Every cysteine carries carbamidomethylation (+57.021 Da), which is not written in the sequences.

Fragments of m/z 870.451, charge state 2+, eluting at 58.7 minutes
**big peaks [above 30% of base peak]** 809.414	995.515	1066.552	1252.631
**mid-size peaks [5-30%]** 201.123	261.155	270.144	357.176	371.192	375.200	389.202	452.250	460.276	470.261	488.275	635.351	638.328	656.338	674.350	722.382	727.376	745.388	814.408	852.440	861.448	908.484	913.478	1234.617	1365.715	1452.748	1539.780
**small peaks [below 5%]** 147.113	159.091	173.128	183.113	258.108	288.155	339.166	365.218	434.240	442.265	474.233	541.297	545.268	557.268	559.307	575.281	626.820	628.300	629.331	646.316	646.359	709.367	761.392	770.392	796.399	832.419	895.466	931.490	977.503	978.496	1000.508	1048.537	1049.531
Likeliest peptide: VTSSLWASVSSFLNNK
ID confidence: 99%
Close rivals: none
Modified residues: none
Chemical formula: C78H122N20O25
Theoretical neutral mass: 1738.8890 Da
Explained intensity: 88%
Bond coverage: 13 of 15
Fragment assignments: 1252.631 [b12+], 1066.552 [y10+], 995.515 [y9+], 809.414 [y7+], 908.484 [y8+], 488.275 [b5+], 722.382 [y6+], 375.200 [y3+], 470.261 [b5-H2O+], 674.350 [b6+], 745.388 [b7+], 460.276 [a5+], 1365.715 [b13+], 357.176 [b4-H2O+], 1539.780 [y14+], 270.144 [b3-H2O+], 635.351 [y5+], 201.123 [b2+], 656.338 [b6-H2O+], 913.478 [b9-H2O+], 861.448 [parent-H2O++], 727.376 [b7-H2O+], 814.408 [b8-H2O+], 389.202 [TSSL internal], 1452.748 [y13+], 261.155 [y2+], 1234.617 [b12-H2O+], 173.128 [a2+], 1049.531 [y10-NH3+], 1048.537 [y10-H2O+], 626.820 [y11++], 770.392 [y14++], 159.091 [immonium W], 646.359 [a6+], 474.233 [SSLW internal], 832.419 [b8+], 978.496 [y9-NH3+], 183.113 [b2-H2O+], 1000.508 [b10-H2O+], 931.490 [b9+], 977.503 [y9-H2O+], 761.392 [y14-H2O++], 288.155 [b3+], 147.113 [y1+]

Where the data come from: The method of fragmentation was HCD. The peptides are synthetic standards.